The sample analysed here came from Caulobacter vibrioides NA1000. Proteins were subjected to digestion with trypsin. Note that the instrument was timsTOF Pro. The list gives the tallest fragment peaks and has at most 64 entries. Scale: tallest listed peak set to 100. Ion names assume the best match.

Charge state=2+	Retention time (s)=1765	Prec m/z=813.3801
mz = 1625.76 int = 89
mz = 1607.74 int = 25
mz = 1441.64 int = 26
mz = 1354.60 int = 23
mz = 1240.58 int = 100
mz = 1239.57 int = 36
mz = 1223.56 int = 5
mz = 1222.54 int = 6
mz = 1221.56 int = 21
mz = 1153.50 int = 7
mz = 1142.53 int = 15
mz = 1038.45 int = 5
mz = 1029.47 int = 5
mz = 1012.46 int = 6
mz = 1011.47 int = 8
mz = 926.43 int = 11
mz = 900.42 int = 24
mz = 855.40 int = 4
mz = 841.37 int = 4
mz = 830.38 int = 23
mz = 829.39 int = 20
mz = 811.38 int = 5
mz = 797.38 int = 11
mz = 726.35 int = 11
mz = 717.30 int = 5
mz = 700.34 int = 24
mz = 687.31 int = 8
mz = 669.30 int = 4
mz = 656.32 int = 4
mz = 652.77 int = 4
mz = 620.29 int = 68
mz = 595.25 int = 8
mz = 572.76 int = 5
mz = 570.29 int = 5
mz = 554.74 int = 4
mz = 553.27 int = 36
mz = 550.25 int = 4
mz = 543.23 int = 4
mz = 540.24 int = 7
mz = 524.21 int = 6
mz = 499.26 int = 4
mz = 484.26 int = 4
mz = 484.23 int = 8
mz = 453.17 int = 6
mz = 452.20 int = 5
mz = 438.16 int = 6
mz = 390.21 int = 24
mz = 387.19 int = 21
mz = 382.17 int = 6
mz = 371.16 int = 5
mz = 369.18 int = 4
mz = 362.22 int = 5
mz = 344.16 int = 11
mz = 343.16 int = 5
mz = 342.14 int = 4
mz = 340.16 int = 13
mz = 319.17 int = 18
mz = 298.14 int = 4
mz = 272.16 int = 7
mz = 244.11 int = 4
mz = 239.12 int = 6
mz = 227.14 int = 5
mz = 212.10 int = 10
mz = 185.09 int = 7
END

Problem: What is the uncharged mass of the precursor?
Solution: Evaluating 2 × (m/z − 1.00728) gives 1624.746 Da.

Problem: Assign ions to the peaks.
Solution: b(3) = 272.16, y(3) = 319.17, internal PNQ = 340.16, b(4)-H2O = 369.18, b(4) = 387.19, y(4) = 390.21, b(5) = 484.23, internal PNQAE = 540.24, y(5) = 553.27, y(11)++ = 620.29, y(12)-NH3++ = 669.30, internal PNQAEF = 687.31, y(6) = 700.34, b(7) = 726.35, b(8) = 797.38, y(7)-H2O = 811.38, y(7) = 829.39, y(8) = 900.42, b(9) = 926.43, y(10) = 1142.53, y(11)-H2O = 1221.56, y(11)-NH3 = 1222.54, y(11) = 1239.57, y(12) = 1354.60, y(13) = 1441.64, p = 1625.76

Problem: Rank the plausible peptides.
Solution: ALSDPNQAEFYASGR
Confidence: very high, 99%
Other candidates: none

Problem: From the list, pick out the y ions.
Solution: y3, y4, y5, y6, y7, y8, y10, y11, y12 and y13.